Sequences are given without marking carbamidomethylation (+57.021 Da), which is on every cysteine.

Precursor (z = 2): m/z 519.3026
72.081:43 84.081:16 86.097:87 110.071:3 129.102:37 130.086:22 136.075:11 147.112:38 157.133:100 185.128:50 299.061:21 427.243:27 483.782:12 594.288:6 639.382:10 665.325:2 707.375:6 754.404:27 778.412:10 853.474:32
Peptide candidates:
#1 ALVDHELIK, probability 99%
Theoretical neutral mass: 1036.5917 Da; Error: -1.0 ppm; Bonds covered: 7 of 8; Protein's organism: Pseudomonas putida
Annotated peaks:
72.081 43 immonium V
84.081 16 immonium K-NH3
86.097 87 immonium L/I
110.071 3 immonium H
129.102 37 y1-H2O
130.086 22 y1-NH3
136.075 11 unknown
147.112 38 y1
157.133 100 a2
185.128 50 b2
299.061 21 unknown
427.243 27 y7 2+
483.782 12 y8 2+
594.288 6 unknown
639.382 10 y5
665.325 2 b6
707.375 6 unknown
754.404 27 y6
778.412 10 b7
853.474 32 y7

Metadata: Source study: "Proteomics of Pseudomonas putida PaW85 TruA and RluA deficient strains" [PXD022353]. The material is from Pseudomonas putida KT2440. Sample details: strain: PaW85 (KT2440 isogenic); material: whole cells; genotype: rluA deletion; medium: M9 glucose + casamino acids; time: mid-log phase. Cleaved with trypsin. The mass spectrometer was LTQ Orbitrap XL.